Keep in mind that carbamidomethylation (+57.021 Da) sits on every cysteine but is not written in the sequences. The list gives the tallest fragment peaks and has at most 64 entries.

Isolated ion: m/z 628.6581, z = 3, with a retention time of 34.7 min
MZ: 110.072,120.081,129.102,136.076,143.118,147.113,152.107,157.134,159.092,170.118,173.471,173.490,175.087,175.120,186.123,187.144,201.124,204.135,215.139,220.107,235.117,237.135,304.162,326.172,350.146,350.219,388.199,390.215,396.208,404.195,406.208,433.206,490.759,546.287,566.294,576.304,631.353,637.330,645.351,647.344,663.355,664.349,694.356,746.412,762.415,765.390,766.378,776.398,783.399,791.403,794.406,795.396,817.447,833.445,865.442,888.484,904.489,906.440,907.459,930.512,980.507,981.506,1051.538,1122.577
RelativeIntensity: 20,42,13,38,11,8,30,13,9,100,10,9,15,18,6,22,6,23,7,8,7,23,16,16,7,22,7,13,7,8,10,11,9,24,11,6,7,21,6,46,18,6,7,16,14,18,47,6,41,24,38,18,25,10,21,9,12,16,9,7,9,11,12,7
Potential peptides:
#1 DPHLNK(hib)DLAFTLEER	90%
PTMs: hydroxyisobutyrylation on K6
Calculated monoisotopic mass: 1882.9425 Da
Mass error: +5.3 ppm
Intensity explained: 27%
Bonds covered: 10 of 14
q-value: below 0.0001
Measured neutral mass: 1882.952 Da
Peak labels:
* 175.120 = y1
* 304.162 = y2
* 433.206 = y3
* 546.287 = y4
* 647.344 = y5
* 794.406 = y6
* 865.442 = y7
* 350.146 = b3
* 791.403 = b6
* 396.208 = b6 2+
* 906.440 = b7
* 776.398 = y6-H2O
* 110.072 = imm H
* 120.081 = imm F

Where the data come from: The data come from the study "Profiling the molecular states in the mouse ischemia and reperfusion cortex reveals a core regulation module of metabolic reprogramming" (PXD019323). The analysed material came from Mus musculus. The peptides result from digestion with trypsin. MS2 spectra: HCD, acquired on Q Exactive Plus.